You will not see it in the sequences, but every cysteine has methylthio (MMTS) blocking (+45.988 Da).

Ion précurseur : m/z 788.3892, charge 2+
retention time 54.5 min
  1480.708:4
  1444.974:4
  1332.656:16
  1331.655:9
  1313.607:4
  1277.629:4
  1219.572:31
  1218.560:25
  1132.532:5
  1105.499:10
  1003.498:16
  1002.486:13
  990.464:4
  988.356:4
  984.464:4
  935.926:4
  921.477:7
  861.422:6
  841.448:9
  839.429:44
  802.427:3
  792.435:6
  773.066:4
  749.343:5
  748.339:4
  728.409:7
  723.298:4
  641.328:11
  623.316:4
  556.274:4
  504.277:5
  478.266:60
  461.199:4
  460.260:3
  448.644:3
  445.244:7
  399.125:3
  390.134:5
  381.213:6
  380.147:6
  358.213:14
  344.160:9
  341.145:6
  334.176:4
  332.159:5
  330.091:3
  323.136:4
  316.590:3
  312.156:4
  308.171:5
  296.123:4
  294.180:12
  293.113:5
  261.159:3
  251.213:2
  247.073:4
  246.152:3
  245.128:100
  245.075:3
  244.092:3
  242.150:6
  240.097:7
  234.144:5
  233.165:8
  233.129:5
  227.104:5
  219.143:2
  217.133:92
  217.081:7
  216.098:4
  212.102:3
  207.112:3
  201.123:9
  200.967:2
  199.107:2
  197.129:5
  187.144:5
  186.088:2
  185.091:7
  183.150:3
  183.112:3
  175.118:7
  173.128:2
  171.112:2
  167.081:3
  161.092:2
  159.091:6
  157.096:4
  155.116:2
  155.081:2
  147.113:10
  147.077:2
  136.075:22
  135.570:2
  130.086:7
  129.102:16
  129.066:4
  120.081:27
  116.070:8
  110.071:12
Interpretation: PFISEYPTYPSFK
Chance of being right: 99%
Mods: none
Molecular formula: C78H106N14O21
Theoretical neutral mass: 1574.7657 Da
Error: -1.2 ppm
Bonds covered: 10 of 12
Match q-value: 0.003
Source protein: Uncharacterized protein LOC103524647 isoform X1 (LOC103524647, A0A1S3DUM4)
Organism: Diaphorina citri
Order taken from the database: P1-F2, P7-T8
Ion assignments:
120.081	imm. F
129.102	y1-H2O
130.086	y1-NH3
136.075	imm. Y
147.113	y1
157.096	internal PS-CO
167.081	internal PS-H2O
171.112	internal PT-CO
173.128	internal IS-CO
183.112	internal IS-H2O
185.091	internal PS
199.107	internal PT
201.123	internal IS
217.081	internal SE
217.133	a2
233.165	internal FI-CO
245.128	b2
261.159	internal FI
293.113	internal EY
294.180	y2
332.159	internal PSF
358.213	b3
380.147	internal SEY
381.213	y3
445.244	b4
460.260	y4-H2O
478.266	y4
556.274	b5-H2O
623.316	y5-H2O
641.328	y5
839.429	y7
1002.486	y8
1003.498	y8 iso1
1218.560	y10
1219.572	y10 iso1
1331.655	y11

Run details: Material from Diaphorina citri was analysed. Proteolysis: trypsin. Measured on Q Exactive.